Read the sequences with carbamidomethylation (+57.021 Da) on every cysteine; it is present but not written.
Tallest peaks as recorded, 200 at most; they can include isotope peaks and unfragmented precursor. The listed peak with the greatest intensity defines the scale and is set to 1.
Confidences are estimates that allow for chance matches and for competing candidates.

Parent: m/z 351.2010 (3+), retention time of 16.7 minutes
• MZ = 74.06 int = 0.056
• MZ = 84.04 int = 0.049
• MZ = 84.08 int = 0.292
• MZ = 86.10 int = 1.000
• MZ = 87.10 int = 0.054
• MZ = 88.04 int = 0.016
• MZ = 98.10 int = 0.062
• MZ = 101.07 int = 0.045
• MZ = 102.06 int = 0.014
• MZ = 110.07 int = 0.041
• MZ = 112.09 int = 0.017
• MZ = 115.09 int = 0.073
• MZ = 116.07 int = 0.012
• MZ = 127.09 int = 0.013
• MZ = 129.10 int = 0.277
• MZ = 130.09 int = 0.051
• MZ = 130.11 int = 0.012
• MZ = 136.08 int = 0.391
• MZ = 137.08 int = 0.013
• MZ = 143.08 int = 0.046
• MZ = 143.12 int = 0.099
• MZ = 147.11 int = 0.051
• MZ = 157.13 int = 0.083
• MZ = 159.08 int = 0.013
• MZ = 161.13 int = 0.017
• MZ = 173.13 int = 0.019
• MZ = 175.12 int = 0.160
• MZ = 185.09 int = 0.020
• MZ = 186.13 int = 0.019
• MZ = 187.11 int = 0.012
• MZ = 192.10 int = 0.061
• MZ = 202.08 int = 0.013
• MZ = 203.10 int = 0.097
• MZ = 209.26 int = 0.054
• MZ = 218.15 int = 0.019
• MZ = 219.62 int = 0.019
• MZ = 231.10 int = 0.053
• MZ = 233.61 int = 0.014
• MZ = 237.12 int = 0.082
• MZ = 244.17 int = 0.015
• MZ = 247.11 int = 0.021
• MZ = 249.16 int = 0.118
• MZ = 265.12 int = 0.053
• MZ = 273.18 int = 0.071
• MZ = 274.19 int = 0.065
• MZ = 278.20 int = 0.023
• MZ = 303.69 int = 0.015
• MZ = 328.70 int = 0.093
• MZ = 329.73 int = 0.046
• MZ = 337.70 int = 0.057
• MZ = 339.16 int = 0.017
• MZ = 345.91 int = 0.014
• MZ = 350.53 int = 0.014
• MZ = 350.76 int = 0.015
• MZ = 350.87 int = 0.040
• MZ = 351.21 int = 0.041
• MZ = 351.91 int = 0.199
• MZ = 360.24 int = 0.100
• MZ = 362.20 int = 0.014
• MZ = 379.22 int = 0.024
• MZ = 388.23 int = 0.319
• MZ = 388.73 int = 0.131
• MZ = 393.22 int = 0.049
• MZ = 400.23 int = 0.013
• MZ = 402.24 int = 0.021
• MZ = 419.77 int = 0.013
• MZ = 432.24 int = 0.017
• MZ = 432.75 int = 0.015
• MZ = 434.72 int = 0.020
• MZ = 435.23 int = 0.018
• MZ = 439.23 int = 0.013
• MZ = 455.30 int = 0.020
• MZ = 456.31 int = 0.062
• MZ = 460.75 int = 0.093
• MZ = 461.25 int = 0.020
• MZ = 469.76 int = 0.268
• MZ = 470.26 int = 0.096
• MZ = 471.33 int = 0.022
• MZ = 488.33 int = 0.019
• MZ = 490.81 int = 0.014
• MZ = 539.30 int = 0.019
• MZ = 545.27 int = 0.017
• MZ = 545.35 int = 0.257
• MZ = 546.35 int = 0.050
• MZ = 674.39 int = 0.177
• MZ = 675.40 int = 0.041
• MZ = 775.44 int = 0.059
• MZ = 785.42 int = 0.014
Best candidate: IYTEGKGKR - secure
Chemical formula: C46H78N14O14
Theoretical neutral mass: 1050.5822 Da
Explained intensity: 69%
Observed mass: 1050.581 Da
Order not shown by the fragments: G7-K8
Peaks accounted for:
L/I immonium	86.10
Y immonium	136.08
y7(2+)	388.23
K-17 immonium	84.08
y8(2+)	469.76
y5	545.35
y6	674.39
y1	175.12
y7(2+) 13C	388.73
a2	249.16
y3	360.24
internal TE-28	203.10
y8(2+) 13C	470.26
y6-18(2+)	328.70
y8-18(2+)	460.75
internal YT-28	237.12
y5(2+)	273.18
y7	775.44
y6(2+)	337.70
T immonium	74.06
L/I immonium 13C	87.10
internal TE	231.10
internal YT	265.12
y5 13C	546.35
E-18 immonium	84.04
y6 13C	675.40
y7-18(2+)	379.22
internal YT-18	247.11
y8-18(2+) 13C	461.25
internal GK	186.13
y4	488.33
R-17 immonium	112.09
E immonium	102.06
Y immonium 13C	137.08

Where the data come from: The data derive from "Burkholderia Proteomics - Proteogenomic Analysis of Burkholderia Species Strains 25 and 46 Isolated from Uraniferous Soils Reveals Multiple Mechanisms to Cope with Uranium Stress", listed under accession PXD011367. Origin (species): Burkholderia sp. H5.7(2011). The sample: strain: SRS-46; genome: SAMN08567954; material: cells; treatment: uranyl nitrate; dose: 1000 µM uranium; time: 1 day; medium: 4 M medium with 0.04% yeast extract. Cleavage enzyme: trypsin. Analysis was carried out on Q Exactive.